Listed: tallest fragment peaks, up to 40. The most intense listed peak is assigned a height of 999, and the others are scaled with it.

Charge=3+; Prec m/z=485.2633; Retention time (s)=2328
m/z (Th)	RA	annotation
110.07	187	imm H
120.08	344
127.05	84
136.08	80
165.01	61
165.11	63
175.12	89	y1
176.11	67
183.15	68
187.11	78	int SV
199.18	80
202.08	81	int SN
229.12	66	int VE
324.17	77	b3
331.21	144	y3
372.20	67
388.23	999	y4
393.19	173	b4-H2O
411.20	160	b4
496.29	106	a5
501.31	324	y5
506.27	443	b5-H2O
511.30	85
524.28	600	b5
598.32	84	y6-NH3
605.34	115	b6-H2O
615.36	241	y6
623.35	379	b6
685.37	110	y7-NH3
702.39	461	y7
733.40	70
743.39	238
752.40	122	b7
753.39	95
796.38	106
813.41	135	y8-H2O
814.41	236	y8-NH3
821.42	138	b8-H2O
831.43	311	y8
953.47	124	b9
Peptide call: HSVSIVESNLGVGR (99%)
Modifications: none
Mass error: -0.3 ppm
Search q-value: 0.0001
Protein: Rap guanine nucleotide exchange factor 2 (Rapgef2, F1M386)
Location: 1174-1187
Precursor neutral mass: 1452.768 Da

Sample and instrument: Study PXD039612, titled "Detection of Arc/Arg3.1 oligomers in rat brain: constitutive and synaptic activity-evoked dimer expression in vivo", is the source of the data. This sample is of Rattus norvegicus origin. The proteins underwent trypsin digestion. The instrument in this experiment was Orbitrap Exploris 480; ions were fragmented by HCD.